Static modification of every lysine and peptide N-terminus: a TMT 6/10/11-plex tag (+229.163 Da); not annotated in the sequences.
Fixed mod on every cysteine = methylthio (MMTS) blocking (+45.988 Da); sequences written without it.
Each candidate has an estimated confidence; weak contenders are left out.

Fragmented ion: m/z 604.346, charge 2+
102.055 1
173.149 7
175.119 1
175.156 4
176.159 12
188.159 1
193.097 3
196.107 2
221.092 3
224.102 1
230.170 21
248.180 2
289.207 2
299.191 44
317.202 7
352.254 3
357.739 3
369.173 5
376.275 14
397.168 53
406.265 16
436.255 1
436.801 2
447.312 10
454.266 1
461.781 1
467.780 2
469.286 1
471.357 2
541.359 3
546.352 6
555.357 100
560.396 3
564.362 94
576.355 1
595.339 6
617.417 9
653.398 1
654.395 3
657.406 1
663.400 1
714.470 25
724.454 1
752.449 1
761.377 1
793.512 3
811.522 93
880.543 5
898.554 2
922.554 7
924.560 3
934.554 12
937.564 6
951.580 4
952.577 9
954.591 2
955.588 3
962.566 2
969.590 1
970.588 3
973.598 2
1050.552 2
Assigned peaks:
y1: 376.275
y2: 447.312
y3: 560.396
y4: 617.417
y5: 714.470
y5^2: 357.739
y6: 811.522
y6^2: 406.265
b1: 397.168
b5: 761.377
b5-H3PO4: 663.400
a1: 369.173
p-H3PO4^2: 555.357
p-H2O^2: 595.339
PPGLA internal: 436.255
whole tag: 230.170
Proposed sequence: S(ph)PPGLAK (high, 99%)
Modified residues: phosphorylation on S1; Chemical formula: C46[13C]8H93N10[15N]2O16P; Monoisotopic mass: 1206.6779 Da; Cleavages seen: 6 of 6; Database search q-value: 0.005; Residues whose order the peaks leave open: none

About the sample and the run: The sample under study is from Mus musculus. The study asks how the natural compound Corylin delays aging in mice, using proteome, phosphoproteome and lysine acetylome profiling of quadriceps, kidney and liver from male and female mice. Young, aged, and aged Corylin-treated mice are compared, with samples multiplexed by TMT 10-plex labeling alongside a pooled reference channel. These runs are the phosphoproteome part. The sample: strain: C57BL/6J; material: quadriceps muscle; extract: TiO2 phosphopeptide enrichment (acetyl-lysine flow-through); sex: female; mixed groups: young, aged, aged + Corylin, pooled reference. Proteins were proteolysed with trypsin. Source instrument: Orbitrap Fusion Lumos.